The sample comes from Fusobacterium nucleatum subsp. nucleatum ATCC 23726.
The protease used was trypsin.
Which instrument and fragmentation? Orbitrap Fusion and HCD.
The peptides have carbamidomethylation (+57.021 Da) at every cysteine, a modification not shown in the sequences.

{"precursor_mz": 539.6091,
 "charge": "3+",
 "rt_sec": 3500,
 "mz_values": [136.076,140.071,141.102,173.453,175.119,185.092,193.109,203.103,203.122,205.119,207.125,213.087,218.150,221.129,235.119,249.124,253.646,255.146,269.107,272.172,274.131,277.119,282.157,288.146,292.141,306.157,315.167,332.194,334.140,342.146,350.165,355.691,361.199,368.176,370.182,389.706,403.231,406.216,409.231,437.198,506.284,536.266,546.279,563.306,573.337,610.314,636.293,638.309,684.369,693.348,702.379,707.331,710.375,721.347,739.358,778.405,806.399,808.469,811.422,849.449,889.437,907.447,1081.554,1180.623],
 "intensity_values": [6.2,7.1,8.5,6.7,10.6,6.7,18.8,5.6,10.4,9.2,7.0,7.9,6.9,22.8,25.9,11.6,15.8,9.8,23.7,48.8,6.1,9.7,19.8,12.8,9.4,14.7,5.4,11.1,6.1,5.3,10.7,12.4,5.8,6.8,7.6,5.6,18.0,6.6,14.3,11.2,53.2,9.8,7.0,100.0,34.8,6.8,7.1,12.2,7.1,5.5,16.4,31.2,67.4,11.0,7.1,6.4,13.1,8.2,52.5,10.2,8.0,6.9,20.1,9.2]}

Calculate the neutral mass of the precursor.
1615.805 Da, which is the difference m/z − 1.00728 multiplied by 3.

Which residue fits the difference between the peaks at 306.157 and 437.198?
The spacing of 131.041 matches methionine (M), whose residue mass is 131.040.

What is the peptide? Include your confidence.
APHMVGGGVTFGPHPR
Conf.: 99%

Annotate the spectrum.
175.119 y1, 272.172 y2, 409.231 y3, 205.119 y3(2+), 506.284 y4, 253.646 y4(2+), 563.306 y5, 282.157 y5(2+), 710.375 y6, 355.691 y6(2+), 811.422 y7, 406.216 y7(2+), 1081.554 y11, 1180.623 y12, 306.157 b3, 437.198 b4, 536.266 b5, 707.331 b8, 806.399 b9, 907.447 b10, 255.146 y2-NH3, 546.279 y5-NH3, 693.348 y6-NH3, 288.146 b3-H2O, 889.437 b10-H2O, 141.102 a2, 778.405 a9, 207.125 int PH-CO, 221.129 int TF-CO, 235.119 int PH, 249.124 int TF, 269.107 int HM, 292.141 int GPH, 315.167 int GGVT, 368.176 int HMV
Probably mixed in: ETFEGIANAK (2+, m/z 540.27): 218.150 y2, 332.194 y3, 403.231 y4, 573.337 y6, 702.379 y7, 849.449 y8